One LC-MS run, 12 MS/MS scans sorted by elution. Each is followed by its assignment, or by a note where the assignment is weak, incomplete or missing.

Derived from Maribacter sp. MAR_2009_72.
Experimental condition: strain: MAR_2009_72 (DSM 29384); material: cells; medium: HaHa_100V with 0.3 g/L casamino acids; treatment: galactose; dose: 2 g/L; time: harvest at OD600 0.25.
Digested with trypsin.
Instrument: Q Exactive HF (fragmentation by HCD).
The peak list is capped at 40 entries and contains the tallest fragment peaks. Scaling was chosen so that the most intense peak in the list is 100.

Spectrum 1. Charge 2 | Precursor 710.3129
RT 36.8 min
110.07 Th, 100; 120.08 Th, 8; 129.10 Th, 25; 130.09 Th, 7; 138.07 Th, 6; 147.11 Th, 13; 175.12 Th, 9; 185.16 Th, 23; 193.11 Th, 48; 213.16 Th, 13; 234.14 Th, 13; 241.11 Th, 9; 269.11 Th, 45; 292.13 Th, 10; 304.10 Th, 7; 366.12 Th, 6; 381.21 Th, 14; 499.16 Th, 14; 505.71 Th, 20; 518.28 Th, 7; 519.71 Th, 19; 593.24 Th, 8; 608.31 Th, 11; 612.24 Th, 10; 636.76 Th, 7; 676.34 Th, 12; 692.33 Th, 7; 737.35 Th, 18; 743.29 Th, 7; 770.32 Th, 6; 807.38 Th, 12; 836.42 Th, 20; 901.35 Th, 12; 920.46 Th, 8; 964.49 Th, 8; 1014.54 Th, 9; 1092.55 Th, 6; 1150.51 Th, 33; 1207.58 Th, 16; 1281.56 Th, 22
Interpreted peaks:
110.07 immonium H
120.08 immonium F
129.10 y(1)-H2O
130.09 y(1)-NH3
147.11 y(1)
234.14 y(2)
241.11 a(2)
269.11 b(2)
366.12 b(3)-H2O
381.21 y(3)
499.16 b(4)
518.28 y(4)
519.71 b(9) 2+
593.24 b(10) 2+
612.24 b(5)
636.76 b(11) 2+
676.34 y(6)
743.29 b(6)
807.38 y(7)
901.35 b(8)
920.46 y(8)
1150.51 y(10)
1281.56 y(11)
Hits: {"HMDDIMTGHFSK isolated at M+1": "99%"}

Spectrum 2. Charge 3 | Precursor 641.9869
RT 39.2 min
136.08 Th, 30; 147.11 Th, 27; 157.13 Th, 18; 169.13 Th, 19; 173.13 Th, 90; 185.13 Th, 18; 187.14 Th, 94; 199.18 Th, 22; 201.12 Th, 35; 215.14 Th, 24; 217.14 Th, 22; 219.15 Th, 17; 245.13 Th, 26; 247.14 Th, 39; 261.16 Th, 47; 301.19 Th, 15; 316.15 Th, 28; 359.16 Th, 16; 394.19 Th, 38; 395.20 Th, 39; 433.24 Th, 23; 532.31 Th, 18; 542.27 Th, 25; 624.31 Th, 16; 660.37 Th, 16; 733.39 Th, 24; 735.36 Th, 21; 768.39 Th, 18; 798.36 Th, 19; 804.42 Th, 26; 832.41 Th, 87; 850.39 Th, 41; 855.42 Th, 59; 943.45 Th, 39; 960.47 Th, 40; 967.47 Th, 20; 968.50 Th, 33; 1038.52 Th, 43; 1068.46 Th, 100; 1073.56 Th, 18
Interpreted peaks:
136.08 immonium Y
147.11 y(1)
173.13 a(2)
201.12 b(2)
301.19 y(3)-H2O
359.16 int TQE
433.24 y(4)
532.31 y(5)
660.37 y(6)
832.41 y(8)
850.39 b(8)
943.45 y(9)-NH3
960.47 y(9)
1073.56 y(10)
Hits: {"SLGYATQEIQGDQVNTAK isolated at M+1": "90%"}

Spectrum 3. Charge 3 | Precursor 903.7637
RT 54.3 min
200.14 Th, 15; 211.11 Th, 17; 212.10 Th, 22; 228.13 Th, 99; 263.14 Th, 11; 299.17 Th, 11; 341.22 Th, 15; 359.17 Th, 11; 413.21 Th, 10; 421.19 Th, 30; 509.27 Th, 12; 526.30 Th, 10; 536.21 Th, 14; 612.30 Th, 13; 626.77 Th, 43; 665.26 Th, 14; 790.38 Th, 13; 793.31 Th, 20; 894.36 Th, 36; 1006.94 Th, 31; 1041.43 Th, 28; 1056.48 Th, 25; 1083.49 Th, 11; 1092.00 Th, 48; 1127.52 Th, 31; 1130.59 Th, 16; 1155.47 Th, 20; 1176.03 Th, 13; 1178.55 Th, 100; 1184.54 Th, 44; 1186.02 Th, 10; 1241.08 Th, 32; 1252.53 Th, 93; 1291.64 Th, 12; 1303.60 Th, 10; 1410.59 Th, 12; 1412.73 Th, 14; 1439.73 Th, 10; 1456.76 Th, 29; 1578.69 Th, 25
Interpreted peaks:
200.14 a(2)
211.11 b(2)-NH3
212.10 int PN
228.13 b(2)
263.14 int VY
299.17 int LNA
341.22 b(3)
359.17 int PNF
413.21 int NLNA
421.19 y(3)
509.27 b(5)-NH3
526.30 b(5)
536.21 y(4)
626.77 y(10) 2+
665.26 y(5)
793.31 y(6)
894.36 y(7)
1006.94 y(17) 2+
1041.43 y(8)
1056.48 y(18) 2+
1083.49 y(19)-NH3 2+
1092.00 y(19) 2+
1127.52 y(20) 2+
1130.59 b(10)
1155.47 y(9)
1176.03 y(21)-NH3 2+
1184.54 y(21) 2+
1241.08 y(22) 2+
1252.53 y(10)
1410.59 y(12)
1439.73 b(14)-NH3
1456.76 b(14)
1578.69 y(14)
Hits: {"LNLNAAVYRDPAGTPNFTQEDMDR isolated at M+1": "99%"}

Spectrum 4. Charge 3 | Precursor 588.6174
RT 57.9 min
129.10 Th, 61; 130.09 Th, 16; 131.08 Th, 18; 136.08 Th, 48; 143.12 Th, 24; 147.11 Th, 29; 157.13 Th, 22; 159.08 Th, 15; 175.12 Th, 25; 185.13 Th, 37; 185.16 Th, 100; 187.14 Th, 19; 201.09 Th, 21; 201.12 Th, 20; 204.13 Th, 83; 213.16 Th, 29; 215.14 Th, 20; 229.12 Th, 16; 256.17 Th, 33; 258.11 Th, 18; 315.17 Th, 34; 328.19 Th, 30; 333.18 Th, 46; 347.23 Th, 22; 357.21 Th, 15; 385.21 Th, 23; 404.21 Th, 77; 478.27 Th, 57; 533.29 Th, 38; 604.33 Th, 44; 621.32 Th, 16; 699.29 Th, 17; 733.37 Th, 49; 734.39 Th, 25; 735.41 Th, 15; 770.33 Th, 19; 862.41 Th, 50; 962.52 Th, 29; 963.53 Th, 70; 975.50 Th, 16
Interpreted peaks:
129.10 y(1)-H2O
130.09 y(1)-NH3
131.08 a(2)
147.11 y(1)
159.08 b(2)
256.17 int AAL
258.11 int EAG
347.23 y(3)
385.21 int AALE
533.29 y(5)
604.33 y(6)
699.29 b(8)-H2O
733.37 y(7)
770.33 b(9)-H2O
862.41 y(8)
975.50 y(9)
Hits: {"SATEEAGAALEEAGESLK isolated at M+1": "90%"}

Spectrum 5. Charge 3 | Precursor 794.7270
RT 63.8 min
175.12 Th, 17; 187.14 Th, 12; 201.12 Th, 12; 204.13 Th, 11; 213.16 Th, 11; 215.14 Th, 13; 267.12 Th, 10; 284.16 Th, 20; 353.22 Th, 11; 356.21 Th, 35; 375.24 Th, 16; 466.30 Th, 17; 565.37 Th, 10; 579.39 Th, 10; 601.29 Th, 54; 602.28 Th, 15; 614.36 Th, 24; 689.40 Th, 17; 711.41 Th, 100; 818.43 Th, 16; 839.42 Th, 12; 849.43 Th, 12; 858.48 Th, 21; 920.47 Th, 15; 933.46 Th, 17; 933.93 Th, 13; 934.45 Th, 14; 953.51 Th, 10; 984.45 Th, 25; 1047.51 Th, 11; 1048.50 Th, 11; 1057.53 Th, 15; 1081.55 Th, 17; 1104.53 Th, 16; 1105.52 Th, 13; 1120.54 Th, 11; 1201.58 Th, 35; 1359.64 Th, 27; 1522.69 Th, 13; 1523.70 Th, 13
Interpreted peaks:
201.12 b(2)
204.13 y(2)
284.16 b(3)-H2O
849.43 y(8)
920.47 y(9)
933.93 y(17) 2+
984.45 y(18) 2+
1057.53 y(10)
Hits: {"ISTLTDSE[+14.0157]MGYLHATSLTQDGK": "30%", "ISTLTD[+14.0157]SEMGYLHATSLTQDGK": "5%"}

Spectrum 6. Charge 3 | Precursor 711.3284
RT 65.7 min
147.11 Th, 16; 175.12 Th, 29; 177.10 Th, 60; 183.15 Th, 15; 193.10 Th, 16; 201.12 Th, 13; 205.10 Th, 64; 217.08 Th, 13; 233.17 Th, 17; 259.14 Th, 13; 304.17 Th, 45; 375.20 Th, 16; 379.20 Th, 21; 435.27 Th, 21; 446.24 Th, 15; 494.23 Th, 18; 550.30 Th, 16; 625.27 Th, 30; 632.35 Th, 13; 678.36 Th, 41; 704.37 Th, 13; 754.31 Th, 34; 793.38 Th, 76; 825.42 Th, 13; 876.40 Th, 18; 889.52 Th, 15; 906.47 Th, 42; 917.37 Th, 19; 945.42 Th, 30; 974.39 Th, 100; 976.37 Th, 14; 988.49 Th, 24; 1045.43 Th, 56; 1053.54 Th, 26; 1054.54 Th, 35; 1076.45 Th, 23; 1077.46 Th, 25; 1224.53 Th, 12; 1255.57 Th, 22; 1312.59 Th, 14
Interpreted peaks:
147.11 y(1)
177.10 a(2)
205.10 b(2)
217.08 int DT
304.17 b(3)
375.20 b(4)
379.20 y(3)
446.24 b(5)
494.23 y(4)
625.27 y(5)
754.31 y(6)
876.40 b(9)
917.37 y(7)
974.39 y(8)
1045.43 y(9)
1255.57 y(11)
1312.59 y(12)
Hits: {"GFVAAMQNGPLAGYEMDTMK isolated at M+1": "99%"}

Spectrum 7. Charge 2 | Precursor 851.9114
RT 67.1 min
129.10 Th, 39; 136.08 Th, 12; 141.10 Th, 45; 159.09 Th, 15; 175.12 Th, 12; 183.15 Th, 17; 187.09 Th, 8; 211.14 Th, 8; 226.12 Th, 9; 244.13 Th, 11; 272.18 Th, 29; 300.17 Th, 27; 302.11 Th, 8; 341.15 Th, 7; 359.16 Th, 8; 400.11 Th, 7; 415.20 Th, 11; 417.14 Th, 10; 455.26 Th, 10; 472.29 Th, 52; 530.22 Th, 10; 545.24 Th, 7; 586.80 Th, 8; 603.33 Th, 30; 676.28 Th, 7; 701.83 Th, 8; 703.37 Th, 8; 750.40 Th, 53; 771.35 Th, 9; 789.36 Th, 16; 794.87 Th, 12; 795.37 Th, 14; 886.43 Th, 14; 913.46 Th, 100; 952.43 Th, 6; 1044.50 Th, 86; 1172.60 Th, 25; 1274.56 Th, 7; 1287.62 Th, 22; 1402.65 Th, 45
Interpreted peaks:
136.08 immonium Y
159.09 immonium W
175.12 y(1)
183.15 int PL-CO
211.14 int PL
244.13 int DK
272.18 a(2)
300.17 b(2)
302.11 int WD
359.16 int DDK
415.20 b(3)
417.14 int WDD
455.26 y(4)-NH3
472.29 y(4)
530.22 b(4)
545.24 int WDDK
586.80 y(9) 2+
603.33 y(5)
701.83 y(11) 2+
750.40 y(6)
771.35 b(6)-H2O
789.36 b(6)
794.87 y(12) 2+
795.37 y(12) 2+ isotope
913.46 y(7)
952.43 b(7)
1044.50 y(8)
1172.60 y(9)
1287.62 y(10)
1402.65 y(11)
Hits: {"IWDDKMYFMPLSR isolated at M+1": "99%"}

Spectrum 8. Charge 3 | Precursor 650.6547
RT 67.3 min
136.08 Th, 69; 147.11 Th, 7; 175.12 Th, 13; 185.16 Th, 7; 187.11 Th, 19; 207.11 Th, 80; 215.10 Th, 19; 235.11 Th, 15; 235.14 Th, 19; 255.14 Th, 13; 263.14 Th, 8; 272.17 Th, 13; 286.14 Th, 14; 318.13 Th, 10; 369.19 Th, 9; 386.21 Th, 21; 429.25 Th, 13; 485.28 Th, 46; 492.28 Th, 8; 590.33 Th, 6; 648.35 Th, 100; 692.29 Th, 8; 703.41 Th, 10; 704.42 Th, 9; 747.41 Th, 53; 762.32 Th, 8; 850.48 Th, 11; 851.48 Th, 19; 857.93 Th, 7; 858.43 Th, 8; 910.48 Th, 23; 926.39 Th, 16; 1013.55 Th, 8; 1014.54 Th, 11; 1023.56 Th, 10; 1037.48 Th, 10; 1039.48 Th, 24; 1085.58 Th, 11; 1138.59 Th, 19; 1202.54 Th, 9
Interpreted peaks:
136.08 immonium Y
175.12 y(1)
207.11 a(2)
235.11 b(2)
235.14 int YV-CO
255.14 y(2)-NH3
263.14 int YV
272.17 y(2)
318.13 int SET
369.19 y(3)-NH3
386.21 y(3)
485.28 y(4)
648.35 y(5)
747.41 y(6)
857.93 y(14) 2+
858.43 y(14) 2+ isotope
910.48 y(7)
926.39 b(8)
1023.56 y(8)
1039.48 b(9)
1138.59 y(9)
1202.54 b(10)
Hits: {"SFSETMKDLYVYVNPR isolated at M+1": "99%"}

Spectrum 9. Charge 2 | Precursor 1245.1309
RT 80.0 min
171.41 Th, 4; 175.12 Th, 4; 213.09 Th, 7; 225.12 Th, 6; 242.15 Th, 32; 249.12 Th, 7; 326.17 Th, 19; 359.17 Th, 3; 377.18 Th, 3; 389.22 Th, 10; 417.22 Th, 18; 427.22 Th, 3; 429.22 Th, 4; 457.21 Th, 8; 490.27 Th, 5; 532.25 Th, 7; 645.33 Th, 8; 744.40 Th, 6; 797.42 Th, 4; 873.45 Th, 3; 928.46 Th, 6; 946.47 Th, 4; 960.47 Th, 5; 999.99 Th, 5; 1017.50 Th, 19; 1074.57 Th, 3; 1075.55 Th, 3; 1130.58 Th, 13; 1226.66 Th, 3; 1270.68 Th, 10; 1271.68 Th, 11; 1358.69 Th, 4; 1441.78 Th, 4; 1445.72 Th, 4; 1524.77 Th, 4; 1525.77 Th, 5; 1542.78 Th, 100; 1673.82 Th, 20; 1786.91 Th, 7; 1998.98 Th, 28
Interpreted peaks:
175.12 y(1)
213.09 int PD
225.12 b(2)-NH3
242.15 b(2)
249.12 int FT
326.17 int PDL
359.17 int QFT-H2O
377.18 int QFT
389.22 b(3)
417.22 y(3)
427.22 int TPDL
429.22 int LMPS
457.21 int PDLM
490.27 b(4)
532.25 y(4)
645.33 y(5)
744.40 y(6)
797.42 b(7)-H2O
873.45 y(7)
928.46 b(8)-H2O
946.47 b(8)
960.47 y(8)
999.99 y(18) 2+
1017.50 y(9)
1130.58 y(10)
1358.69 y(12)
1445.72 y(13)
1524.77 y(14)-H2O
1525.77 y(14)-H2O isotope
1542.78 y(14)
1673.82 y(15)
1786.91 y(16)
1998.98 y(18)
Hits: {"IQFTPDLMPSDILGSEVLDQNR isolated at M+1": "99%"}

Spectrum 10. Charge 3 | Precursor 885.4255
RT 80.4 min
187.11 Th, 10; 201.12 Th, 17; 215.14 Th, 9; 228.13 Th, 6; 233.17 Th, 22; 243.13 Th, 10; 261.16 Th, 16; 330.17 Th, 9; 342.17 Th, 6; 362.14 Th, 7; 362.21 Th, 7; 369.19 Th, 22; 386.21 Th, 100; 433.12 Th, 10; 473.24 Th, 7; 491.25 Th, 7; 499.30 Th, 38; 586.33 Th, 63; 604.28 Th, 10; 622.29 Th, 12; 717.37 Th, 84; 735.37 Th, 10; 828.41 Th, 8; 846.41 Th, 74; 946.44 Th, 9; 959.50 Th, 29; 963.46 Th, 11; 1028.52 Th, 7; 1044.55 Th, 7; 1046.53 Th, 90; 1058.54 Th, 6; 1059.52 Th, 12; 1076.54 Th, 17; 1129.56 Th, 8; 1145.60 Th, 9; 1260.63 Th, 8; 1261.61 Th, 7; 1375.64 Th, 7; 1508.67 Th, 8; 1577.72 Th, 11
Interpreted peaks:
187.11 int VS
201.12 int SL
215.14 int LT
228.13 int LN
233.17 a(2)
243.13 int LE
261.16 b(2)
330.17 int SLE
362.14 int TEM
362.21 b(3)
369.19 y(3)-NH3
386.21 y(3)
473.24 b(4)-H2O
491.25 b(4)
499.30 y(4)
586.33 y(5)
604.28 b(5)-H2O
622.29 b(5)
717.37 y(6)
735.37 b(6)
828.41 y(7)-H2O
846.41 y(7)
946.44 b(8)-NH3
959.50 y(8)
963.46 b(8)
1028.52 y(9)-H2O
1046.53 y(9)
1058.54 b(9)-H2O
1059.52 b(9)-NH3
1076.54 b(9)
1145.60 y(10)
1260.63 y(11)
1375.64 y(12)
Hits: {"FLTEMLNNLNSDDVSLEMSLPNR isolated at M+2": "60%", "FLTEMLNNLN[+0.9840]SDDVSLEMSLPNR isolated at M+1": "40%"}

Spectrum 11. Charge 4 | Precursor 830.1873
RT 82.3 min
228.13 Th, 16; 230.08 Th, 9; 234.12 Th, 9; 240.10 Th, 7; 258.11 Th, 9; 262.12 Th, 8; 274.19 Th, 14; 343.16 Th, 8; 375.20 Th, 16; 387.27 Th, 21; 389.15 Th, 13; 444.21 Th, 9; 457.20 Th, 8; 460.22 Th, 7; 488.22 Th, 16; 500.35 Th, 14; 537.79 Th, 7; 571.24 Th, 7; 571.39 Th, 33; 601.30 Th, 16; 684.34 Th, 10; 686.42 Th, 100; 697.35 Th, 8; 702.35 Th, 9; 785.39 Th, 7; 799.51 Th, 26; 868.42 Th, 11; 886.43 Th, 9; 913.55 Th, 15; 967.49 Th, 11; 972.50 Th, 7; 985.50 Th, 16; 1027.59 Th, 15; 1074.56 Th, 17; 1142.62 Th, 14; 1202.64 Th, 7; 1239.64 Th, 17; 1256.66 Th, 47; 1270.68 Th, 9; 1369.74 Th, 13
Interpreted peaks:
228.13 int IN
230.08 int ND
234.12 int NF-CO
240.10 int QE-H2O
258.11 int QE
262.12 int NF
274.19 y(2)
343.16 int IND
375.20 int INF
387.27 y(3)
389.15 b(4)
457.20 int AQEQ
460.22 a(5)
488.22 b(5)
500.35 y(4)
571.39 y(5)
601.30 b(6)
684.34 b(7)-H2O
686.42 y(6)
702.35 b(7)
785.39 b(8)-H2O
799.51 y(7)
886.43 b(9)-H2O
913.55 y(8)
985.50 b(10)-H2O
1027.59 y(9)
1074.56 b(11)
1142.62 y(10)
1239.64 y(11)-NH3
1256.66 y(11)
1369.74 y(12)
Hits: {"AGMEVLTTTVAQEQLINFINDNNIDALLVR isolated at M+2": "85%", "AGMEVLTTTVAQEQLIN[+0.9840]FINDNNIDALLVR isolated at M+1": "10%"}

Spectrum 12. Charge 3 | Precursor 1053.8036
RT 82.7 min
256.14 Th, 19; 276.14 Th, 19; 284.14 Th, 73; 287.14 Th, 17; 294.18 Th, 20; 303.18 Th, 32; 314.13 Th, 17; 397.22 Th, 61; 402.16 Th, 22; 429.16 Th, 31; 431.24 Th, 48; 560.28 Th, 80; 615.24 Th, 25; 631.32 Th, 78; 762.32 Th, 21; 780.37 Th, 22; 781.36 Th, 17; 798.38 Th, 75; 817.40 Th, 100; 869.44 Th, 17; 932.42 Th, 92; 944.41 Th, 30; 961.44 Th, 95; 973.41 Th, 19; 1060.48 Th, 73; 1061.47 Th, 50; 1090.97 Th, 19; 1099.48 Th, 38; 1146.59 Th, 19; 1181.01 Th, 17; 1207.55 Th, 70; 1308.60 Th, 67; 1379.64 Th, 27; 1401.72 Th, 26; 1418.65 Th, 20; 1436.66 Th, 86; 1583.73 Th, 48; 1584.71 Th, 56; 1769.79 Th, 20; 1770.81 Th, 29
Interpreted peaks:
256.14 int PW-CO
276.14 int FQ
284.14 int PW
287.14 b(3)
303.18 y(2)
314.13 int PDT
397.22 int PWL
402.16 b(4)
429.16 int PDTD
431.24 y(3)
560.28 y(4)
615.24 int PDTDW
631.32 y(5)
780.37 b(7)-H2O
798.38 b(7)
817.40 y(6)
932.42 y(7)
944.41 b(8)-NH3
961.44 b(8)
1060.48 y(8)
1090.97 y(18)-NH3 2+
1099.48 y(18) 2+
1181.01 y(19) 2+
1207.55 y(9)
1308.60 y(10)
1379.64 y(11)
1418.65 y(12)-H2O
1436.66 y(12)
1583.73 y(13)
1769.79 y(14)
Hits: {"TNADPWLYPDTDWFGATFQDWAEQQR isolated at M+1": "99%"}